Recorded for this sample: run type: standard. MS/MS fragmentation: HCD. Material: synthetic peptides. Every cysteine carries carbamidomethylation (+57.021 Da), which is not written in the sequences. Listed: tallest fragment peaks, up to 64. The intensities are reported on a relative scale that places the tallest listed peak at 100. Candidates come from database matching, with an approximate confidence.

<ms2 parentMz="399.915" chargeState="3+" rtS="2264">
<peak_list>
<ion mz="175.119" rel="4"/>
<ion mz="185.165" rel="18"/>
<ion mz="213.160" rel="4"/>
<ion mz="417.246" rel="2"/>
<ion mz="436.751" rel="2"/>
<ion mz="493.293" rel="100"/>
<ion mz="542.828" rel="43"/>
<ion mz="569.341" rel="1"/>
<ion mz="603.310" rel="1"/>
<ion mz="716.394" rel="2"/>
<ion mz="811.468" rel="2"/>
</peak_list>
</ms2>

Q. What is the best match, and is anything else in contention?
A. LVLRIGEIER, probability 99%

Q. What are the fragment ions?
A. {"y1+": 175.119, "a2+": 185.165, "b2+": 213.160, "y3+": 417.246, "y7++": 436.751, "y8++": 493.293, "y9++": 542.828, "y5+": 603.310, "y6+": 716.394}

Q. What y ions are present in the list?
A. y1, y3, y5, y6, y7, y8 and y9.